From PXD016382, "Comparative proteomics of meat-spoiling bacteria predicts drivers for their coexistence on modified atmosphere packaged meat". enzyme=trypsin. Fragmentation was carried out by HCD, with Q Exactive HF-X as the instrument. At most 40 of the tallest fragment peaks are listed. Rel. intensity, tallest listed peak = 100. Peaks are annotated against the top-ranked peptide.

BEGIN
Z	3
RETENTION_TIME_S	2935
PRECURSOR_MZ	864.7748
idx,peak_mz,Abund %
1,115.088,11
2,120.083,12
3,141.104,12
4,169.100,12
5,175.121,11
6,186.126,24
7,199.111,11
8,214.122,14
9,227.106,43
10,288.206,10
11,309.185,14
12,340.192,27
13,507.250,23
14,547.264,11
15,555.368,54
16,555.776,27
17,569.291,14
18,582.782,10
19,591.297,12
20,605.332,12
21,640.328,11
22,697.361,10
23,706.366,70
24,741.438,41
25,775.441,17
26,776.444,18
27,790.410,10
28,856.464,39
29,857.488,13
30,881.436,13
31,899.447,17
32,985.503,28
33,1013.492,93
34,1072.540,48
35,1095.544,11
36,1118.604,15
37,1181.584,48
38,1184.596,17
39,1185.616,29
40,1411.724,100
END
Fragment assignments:
m/z 175.121: y1 +R
m/z 288.206: y2 +I
m/z 555.368: y5 +PGI
m/z 741.438: y7 +GE
m/z 856.464: y8 +N(deam)
m/z 985.503: y9 +E
m/z 1072.540: y10 +S
m/z 1185.616: y11 +L
m/z 1411.724: y13 +PE
m/z 706.366: y13++
m/z 790.410: y15++ +PA
m/z 569.291: b5
m/z 640.328: b6 +A
m/z 899.447: b9 +TSA
m/z 1013.492: b10 +N
m/z 507.250: b10++
m/z 555.776: b11++ +P
m/z 1181.584: b12 +A
m/z 591.297: b12++
m/z 697.361: y13-H2O++
m/z 881.436: b9-H2O
m/z 547.264: b11-NH3++
m/z 582.782: b12-NH3++
m/z 141.104: int. PA-CO
m/z 169.100: int. PA
m/z 199.111: int. PE-CO
m/z 227.106: int. PE
m/z 340.192: int. PEL
m/z 120.083: immonium F
Top candidate: GNIHFATSANPAPELSEN(deam)GEPGIIR [0.99]
PTMs: deamidation on N18 | Molecular formula: C112H174N32O39 | Precursor mass error: +15.8 ppm | Order not shown by the fragments: G1-F5, T7-A9, P13-E14, G19-E20, P21-I23